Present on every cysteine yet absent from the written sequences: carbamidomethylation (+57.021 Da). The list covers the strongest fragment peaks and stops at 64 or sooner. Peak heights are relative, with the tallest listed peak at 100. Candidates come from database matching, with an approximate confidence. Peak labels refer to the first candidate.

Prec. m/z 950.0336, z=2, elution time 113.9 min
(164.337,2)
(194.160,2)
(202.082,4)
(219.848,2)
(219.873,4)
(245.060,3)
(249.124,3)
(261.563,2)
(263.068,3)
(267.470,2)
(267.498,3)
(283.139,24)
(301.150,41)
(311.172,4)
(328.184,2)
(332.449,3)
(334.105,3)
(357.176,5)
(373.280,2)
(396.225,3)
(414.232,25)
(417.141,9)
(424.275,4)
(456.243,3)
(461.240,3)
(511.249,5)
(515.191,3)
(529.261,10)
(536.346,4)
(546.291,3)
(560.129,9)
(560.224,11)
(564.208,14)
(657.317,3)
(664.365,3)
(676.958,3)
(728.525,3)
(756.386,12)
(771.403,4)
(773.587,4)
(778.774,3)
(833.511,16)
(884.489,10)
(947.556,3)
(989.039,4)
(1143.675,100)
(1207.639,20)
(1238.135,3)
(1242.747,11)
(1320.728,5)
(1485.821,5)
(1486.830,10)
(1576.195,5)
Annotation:
y3 373.280
y4 536.346
y7 833.511
y8 947.556
y10 1143.675
y11 1242.747
y13 1485.821
b2 202.082
b3 301.150
b4 414.232
b5 529.261
b6 657.317
b7 756.386
b3-H2O 283.139
b4-H2O 396.225
b5-H2O 511.249
int. PVN 311.172
int. VLD 328.184
int. LDQ 357.176
int. VLDQ 456.243
int. PSLY 461.240
Hits: {"(carb)-GTVLDQVPVNPSLYLIK": "confident, 99%"}
Calculated monoisotopic mass: 1898.0513 Da
Cleavages seen: 10 of 16
Observed mass: 1898.053 Da
Residues the ladder does not order: G1-T2, P8-V9, P11-L13, L15-K17

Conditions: Sample organism: Homo sapiens. The sample: strain: NB4; material: cells; medium: RPMI-1640; method: label-free nanoLC-MS/MS, Q Exactive, Top10 HCD. The protein sample was treated with trypsin for digestion. Fragmentation = HCD.